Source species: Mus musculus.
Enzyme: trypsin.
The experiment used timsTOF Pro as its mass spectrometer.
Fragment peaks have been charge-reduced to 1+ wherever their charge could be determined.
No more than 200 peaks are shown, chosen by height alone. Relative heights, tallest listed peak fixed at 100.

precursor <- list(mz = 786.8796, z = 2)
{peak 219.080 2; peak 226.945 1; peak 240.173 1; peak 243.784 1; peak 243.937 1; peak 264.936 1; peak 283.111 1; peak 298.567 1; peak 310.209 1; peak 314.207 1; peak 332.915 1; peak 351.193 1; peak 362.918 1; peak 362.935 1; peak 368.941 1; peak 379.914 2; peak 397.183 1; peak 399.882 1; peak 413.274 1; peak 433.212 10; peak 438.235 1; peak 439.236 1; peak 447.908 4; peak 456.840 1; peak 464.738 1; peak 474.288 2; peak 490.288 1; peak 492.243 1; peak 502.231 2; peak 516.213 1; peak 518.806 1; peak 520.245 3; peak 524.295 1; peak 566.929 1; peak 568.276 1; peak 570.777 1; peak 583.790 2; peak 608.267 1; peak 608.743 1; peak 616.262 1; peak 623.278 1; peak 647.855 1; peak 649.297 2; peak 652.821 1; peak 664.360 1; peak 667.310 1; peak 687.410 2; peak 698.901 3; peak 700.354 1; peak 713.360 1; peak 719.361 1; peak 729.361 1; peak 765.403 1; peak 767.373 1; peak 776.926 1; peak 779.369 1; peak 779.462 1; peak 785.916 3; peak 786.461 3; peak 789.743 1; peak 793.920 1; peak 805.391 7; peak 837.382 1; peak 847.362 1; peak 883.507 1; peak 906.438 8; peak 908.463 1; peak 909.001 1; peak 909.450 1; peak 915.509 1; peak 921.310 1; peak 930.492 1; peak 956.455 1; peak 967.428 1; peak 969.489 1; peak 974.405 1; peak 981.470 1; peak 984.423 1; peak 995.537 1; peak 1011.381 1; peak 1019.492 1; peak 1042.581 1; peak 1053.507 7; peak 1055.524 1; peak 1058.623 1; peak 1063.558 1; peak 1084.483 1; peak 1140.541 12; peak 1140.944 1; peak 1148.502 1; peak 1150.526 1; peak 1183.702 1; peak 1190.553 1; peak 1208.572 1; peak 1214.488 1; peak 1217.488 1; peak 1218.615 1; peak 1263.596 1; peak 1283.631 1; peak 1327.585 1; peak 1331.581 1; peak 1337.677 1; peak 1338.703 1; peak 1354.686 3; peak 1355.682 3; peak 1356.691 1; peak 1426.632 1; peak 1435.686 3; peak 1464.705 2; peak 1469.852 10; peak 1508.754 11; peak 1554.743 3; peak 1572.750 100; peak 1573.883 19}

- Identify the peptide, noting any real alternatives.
  1. M[+15.9949]AK[+86.0368]SFTSEDDLVK [highly likely, 90%]

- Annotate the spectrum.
  1572.750: p, 1140.541: y10, 433.212: b3, 906.438: y8, 1053.507: y9, 805.391: y7, 520.245: b4, 1355.682: y11 M+1, 1354.686: y11, 649.297: b5-H2O, 219.080: b2, 474.288: y4, 502.231: b4-H2O, 700.354: y6-H2O, 1426.632: b12, 1327.585: b11, 570.777: y10^2, 667.310: b5, 713.360: y12^2, 1214.488: b10, 837.382: b7-H2O, 984.423: b8, 1356.691: y11 M+2

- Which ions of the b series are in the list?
  b2, b3, b4, b5, b8, b10, b11 and b12.

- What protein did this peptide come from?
  AP-3 complex subunit beta-1 (Ap3b1, Q9Z1T1), residues 522 to 534.